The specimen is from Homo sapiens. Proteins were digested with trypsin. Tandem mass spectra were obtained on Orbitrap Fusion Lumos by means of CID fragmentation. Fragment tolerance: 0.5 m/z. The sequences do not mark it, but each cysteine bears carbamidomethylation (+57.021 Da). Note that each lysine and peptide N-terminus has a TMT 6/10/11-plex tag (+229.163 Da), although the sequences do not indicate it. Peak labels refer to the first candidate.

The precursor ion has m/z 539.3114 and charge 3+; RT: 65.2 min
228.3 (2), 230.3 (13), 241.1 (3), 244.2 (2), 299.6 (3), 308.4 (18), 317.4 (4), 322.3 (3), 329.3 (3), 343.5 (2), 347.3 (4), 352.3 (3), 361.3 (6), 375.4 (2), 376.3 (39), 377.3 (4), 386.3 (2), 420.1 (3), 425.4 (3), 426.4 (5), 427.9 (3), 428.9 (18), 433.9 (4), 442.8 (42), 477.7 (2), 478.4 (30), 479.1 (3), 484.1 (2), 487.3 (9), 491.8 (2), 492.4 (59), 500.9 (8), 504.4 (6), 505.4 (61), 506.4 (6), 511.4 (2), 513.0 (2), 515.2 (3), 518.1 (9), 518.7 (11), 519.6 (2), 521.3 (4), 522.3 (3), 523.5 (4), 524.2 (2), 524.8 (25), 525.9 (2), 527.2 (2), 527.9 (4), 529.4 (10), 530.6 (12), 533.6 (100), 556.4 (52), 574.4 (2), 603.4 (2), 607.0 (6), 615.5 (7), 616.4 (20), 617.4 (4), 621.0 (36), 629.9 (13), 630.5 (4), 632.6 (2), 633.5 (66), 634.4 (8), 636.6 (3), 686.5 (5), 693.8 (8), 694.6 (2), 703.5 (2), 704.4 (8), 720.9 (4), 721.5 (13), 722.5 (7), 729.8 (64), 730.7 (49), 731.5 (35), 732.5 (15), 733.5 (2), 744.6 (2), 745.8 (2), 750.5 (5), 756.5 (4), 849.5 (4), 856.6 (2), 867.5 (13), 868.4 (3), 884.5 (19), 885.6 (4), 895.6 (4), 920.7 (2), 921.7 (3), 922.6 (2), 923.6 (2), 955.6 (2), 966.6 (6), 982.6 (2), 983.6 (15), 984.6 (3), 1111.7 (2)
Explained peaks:
  361.3 b4++
  376.3 y1+
  377.3 y1+ isotope
  386.3 b1+
  442.8 b5++
  487.3 y2-H2O+
  505.4 y2+
  506.4 y2+ isotope
  533.6 parent-H2O+++
  556.4 b7++
  621.0 b8++
  633.5 y3+
  703.5 b4-H2O+
  704.4 b4-NH3+
  721.5 b4+
  722.5 b4+ isotope
  867.5 b5-NH3+
  868.4 b5-NH3+ isotope
  884.5 b5+
  885.6 b5+ isotope
  895.6 y5+
  982.6 y6+
  983.6 b6+
  984.6 b6+ isotope
  1111.7 b7+
Interpretation: RFTSYVQEK
Posterior probability: 0.99
PTMs: only the fixed ones; Chemical formula: C68[13C]8H120N16[15N]2O20; Theoretical neutral mass: 1614.9135 Da; Share of listed intensity explained: 46%; Bond coverage: 7 of 8; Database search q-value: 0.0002; Source protein: Ceramide transfer protein (CERT1, Q9Y5P4); Precursor neutral mass: 1614.912 Da; Residues whose order the peaks leave open: F2-T3